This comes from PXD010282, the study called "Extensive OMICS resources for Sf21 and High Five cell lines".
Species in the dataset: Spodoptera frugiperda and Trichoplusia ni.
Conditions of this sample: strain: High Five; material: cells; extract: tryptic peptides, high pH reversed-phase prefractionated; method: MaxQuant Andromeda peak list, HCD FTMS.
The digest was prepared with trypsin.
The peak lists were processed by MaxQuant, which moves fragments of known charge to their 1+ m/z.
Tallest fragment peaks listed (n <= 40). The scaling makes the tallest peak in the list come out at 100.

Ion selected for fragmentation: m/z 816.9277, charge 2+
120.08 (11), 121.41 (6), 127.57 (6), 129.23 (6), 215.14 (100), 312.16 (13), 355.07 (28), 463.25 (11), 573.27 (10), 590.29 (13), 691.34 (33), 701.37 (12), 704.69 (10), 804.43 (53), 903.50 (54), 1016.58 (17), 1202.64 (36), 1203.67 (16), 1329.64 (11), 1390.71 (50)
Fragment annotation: y4 = 590.29, y5 = 691.34, y6 = 804.43, y7 = 903.50, y8 = 1016.58, y10 = 1202.64, y12 = 1390.71, y4-17 = 573.27, b3-18 = 312.16, a2 = 215.14
Plausible peptides: {"EISTGELVLTQWEK": 0.99}
Mods: none | Chemical formula: C73H117N17O25 | Matched intensity: 76% | Backbone bonds with an ion: 7 of 13 | From protein: leucine--tRNA ligase (LOC113496341, A0A7E5VSN7) | Residues: 581-594 | Observed mass: 1631.841 Da | Residues whose order the peaks leave open: E1-I2, S3-T4, G5-E6, Q11-K14